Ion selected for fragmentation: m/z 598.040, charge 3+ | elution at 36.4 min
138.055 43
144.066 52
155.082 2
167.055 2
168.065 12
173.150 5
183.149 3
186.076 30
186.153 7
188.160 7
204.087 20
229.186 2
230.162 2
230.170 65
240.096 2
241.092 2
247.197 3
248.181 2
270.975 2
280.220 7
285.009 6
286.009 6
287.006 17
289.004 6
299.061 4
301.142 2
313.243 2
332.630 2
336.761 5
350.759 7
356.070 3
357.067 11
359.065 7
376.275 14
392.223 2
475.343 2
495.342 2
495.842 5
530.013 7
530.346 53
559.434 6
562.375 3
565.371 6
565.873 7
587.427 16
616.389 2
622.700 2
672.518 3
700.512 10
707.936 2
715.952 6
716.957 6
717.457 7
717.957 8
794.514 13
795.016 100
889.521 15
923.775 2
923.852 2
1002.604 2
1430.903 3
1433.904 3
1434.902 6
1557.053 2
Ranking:
  (tmt)-K(tmt)IPTESVK(tmt) with O-linked sugar of composition HexNAc1 (+203.079 Da) (unlocalised), 90%
Labelled peaks: y1 376.275; y2 475.343; y3 562.375; y6 889.521; y7 1002.604; b1 587.427; b2 700.512; b2^2+ 350.759; a1 559.434; a2 672.518; oxonium HexNAc fragment 138.055; oxonium HexNAc fragment 144.066; oxonium HexNAc-2H2O 168.065; oxonium HexNAc-H2O 186.076; oxonium HexNAc 204.087; Y0^3+ 530.346; Y0^2+ 795.016; intact tag 230.170

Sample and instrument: The analysed material came from Homo sapiens. Experimental condition: run type: fraction series; strain: HaCaT; material: keratinocyte cell line; extract: Jacalin lectin enriched desialylated O-glycopeptides; method: TMT10plex, Orbitrap Fusion, HCD/ETD; mixed conditions: wild type, GALNT1 knockout, GALNT2 knockout, GALNT3 knockout (three clones each); fraction: high pH fraction 7. Protein cleavage by trypsin.